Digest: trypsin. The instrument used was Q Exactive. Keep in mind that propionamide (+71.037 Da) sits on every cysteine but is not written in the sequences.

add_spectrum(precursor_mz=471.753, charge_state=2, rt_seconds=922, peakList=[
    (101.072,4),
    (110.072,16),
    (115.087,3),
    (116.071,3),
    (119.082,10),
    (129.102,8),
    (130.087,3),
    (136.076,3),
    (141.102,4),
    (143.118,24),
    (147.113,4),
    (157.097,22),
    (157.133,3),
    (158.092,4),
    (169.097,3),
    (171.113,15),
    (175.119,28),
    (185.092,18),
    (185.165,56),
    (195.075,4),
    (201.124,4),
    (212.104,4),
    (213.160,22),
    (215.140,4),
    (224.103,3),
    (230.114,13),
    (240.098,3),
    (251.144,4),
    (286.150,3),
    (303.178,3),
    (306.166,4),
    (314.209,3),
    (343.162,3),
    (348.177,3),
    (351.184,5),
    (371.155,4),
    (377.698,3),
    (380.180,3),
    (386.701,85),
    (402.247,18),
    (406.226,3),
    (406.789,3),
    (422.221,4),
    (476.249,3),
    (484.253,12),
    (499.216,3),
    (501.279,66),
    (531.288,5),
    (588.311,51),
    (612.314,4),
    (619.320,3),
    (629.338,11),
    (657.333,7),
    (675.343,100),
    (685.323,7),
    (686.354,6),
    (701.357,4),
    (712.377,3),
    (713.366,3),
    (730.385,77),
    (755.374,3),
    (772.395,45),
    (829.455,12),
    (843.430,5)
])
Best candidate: VAPSGEGAVR
ID confidence: 0.99
Alternative assignments: n/a
Mods: none
Chemical formula: C39H67N13O14
Intensity explained: 52%
Cleavages seen: 7 of 9
Precursor neutral mass: 941.491 Da
Specificity: one end was not made by the enzyme
Interpreted peaks: 141.102 int AP-CO, 143.118 a2, 157.097 int PS-CO, 158.092 y1-NH3, 169.097 int AP, 171.113 b2, 175.119 y1, 185.092 int PS, 371.155 int PSGE, 377.698 y8-H2O(2+), 386.701 y8(2+), 402.247 y4, 422.221 y9(2+), 499.216 int PSGEGA, 531.288 y5, 588.311 y6, 657.333 y7-H2O, 675.343 y7, 755.374 y8-NH3, 772.395 y8, 843.430 y9